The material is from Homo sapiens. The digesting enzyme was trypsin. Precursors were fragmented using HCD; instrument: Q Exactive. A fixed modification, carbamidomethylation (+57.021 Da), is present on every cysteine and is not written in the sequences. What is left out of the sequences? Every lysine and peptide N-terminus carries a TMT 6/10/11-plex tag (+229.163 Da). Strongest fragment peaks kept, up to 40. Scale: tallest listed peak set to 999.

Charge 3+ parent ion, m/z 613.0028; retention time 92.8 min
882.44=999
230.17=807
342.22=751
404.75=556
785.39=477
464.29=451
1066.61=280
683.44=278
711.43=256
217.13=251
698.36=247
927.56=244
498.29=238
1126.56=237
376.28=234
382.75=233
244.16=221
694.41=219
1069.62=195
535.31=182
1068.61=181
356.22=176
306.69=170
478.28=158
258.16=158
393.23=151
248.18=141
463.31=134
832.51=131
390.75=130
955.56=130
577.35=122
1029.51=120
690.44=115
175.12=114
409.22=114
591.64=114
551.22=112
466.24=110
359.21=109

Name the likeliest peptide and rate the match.
REPVPFPSGSAGPGPR
Reliability: 99%

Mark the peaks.
y1 = 175.12 | intact tag = 230.17 | b2^2 = 258.16 | b3^2 = 306.69 | b4^2 = 356.22 | b5^2 = 404.75 | y4-NH3 = 409.22 | y5-NH3 = 466.24 | b6^2 = 478.28 | b2-NH3 = 498.29 | a4 = 683.44 | b4-NH3 = 694.41 | y8 = 698.36 | b4 = 711.43 | y9 = 785.39 | y10 = 882.44 | a6 = 927.56 | b6 = 955.56 | y11 = 1029.51 | y12 = 1126.56

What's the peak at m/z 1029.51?
What appears at m/z 1029.51 is y11, namely the last 11 residues (FPSGSAGPGPR), charge 1+.